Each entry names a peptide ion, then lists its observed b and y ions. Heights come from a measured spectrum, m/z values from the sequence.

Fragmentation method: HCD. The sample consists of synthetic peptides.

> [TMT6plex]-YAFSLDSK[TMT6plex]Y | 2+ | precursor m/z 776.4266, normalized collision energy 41
393.234 100 b1
464.271 81 b2
539.339 22 y2
611.339 48 b3
626.371 92 y3
698.371 48 b4
741.398 27 y4
811.455 13 b5
854.482 19 y5
926.482 63 b6
941.514 27 y6
1013.514 7 b7
1088.583 13 y7
1159.620 18 y8

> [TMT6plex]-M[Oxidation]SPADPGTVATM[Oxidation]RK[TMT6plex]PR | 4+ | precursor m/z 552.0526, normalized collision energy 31
377.206 2 b1
464.238 12 b2
486.952 100 y11^3
525.294 7 y12^3
581.324 2 y14^3
602.363 3 y8^2
632.328 7 b4
652.887 5 y9^2
681.398 8 y10^2
729.924 24 y11^2
747.354 36 b5
787.438 3 y12^2

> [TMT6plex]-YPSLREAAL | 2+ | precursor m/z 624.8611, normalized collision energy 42
132.102 20 y1
203.139 16 y2
280.164 12 y5^2
336.706 4 y6^2
393.234 100 b1
403.219 1 y4
423.755 26 b5^2
428.748 2 y8^2
488.277 14 b6^2
490.286 4 b2
523.795 8 b7^2
559.320 31 y5
577.318 54 b3
672.404 11 y6
690.402 24 b4
759.436 7 y7
856.489 83 y8
1046.583 1 b7

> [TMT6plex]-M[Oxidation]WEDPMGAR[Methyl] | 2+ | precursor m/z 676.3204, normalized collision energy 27
189.135 12 y1
377.206 5 b1
545.286 100 y5
563.285 1 b2
660.313 4 y6
692.328 3 b3
789.356 2 y7
807.354 41 b4
975.435 4 y8
1035.448 2 b6
1092.469 1 b7
1163.506 4 b8

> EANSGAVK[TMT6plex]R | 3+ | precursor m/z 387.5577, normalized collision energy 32
175.119 51 y1
266.692 20 y2^2
316.226 29 y3^2
351.745 34 y4^2
380.256 82 y5^2
423.772 100 y6^2
480.793 85 y7^2
516.312 26 y8^2

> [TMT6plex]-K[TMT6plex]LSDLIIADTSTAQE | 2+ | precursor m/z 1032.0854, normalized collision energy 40
148.060 3 y1
276.119 14 y2
347.156 3 y3
587.428 39 b1
621.415 100 b7^2
656.934 33 b8^2
700.512 14 b2
714.447 92 b9^2
764.971 8 b10^2
787.544 8 b3
902.571 97 b4
1015.655 56 b5
1128.739 44 b6
1241.823 14 b7
1312.860 6 b8
1427.887 6 b9

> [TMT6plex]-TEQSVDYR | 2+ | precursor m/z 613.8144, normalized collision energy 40
175.119 20 y1
331.218 6 b1
338.182 100 y2
453.209 1 y3
460.260 10 b2
588.319 8 b3
639.310 1 y5
675.351 10 b4
767.368 3 y6
774.419 3 b5
889.446 24 b6
896.411 1 y7

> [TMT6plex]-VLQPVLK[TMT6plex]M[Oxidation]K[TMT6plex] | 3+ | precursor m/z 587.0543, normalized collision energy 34
329.239 76 b1
376.276 24 y1
440.788 8 y3^2
442.323 40 b2
497.330 10 y4^2
523.311 8 y2
570.381 100 b3
595.391 74 y6^2
618.926 47 b7^2
659.420 16 y7^2
692.444 5 b8^2
715.962 33 y8^2
766.502 17 b5
879.586 6 b6
880.569 6 y3
1189.774 2 y6